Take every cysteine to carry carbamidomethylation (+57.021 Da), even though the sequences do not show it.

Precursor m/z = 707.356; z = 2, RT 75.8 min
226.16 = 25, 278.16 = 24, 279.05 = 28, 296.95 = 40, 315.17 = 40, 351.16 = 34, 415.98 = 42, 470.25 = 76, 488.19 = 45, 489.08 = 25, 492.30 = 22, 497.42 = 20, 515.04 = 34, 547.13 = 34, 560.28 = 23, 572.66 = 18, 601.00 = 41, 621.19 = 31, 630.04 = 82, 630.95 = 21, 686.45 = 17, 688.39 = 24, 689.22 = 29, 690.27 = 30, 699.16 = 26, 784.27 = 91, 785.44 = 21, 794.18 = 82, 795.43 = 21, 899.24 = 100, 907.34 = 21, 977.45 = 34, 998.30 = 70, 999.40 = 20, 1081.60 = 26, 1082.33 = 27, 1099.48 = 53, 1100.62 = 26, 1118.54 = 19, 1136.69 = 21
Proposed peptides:
1. ADKTVDYETLMK 99%
Modifications: none | Share of listed intensity explained: 52% | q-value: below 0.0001
Fragment matches:
278.16	y2
296.95	b3-H2O
315.17	b3
415.98	b4
492.30	y4
515.04	b5
621.19	y5
630.04	b6
630.95	b6 isotope
784.27	y6
785.44	y6 isotope
899.24	y7
998.30	y8
999.40	y8 isotope
1082.33	y9-NH3
1099.48	y9
1100.62	y9 isotope
1118.54	b10-H2O

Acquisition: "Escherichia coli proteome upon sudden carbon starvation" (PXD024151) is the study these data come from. organism=Escherichia coli. enzyme=trypsin. Instrument and fragmentation method: LTQ Orbitrap Elite, CID. Fragment tolerance: 0.5 m/z.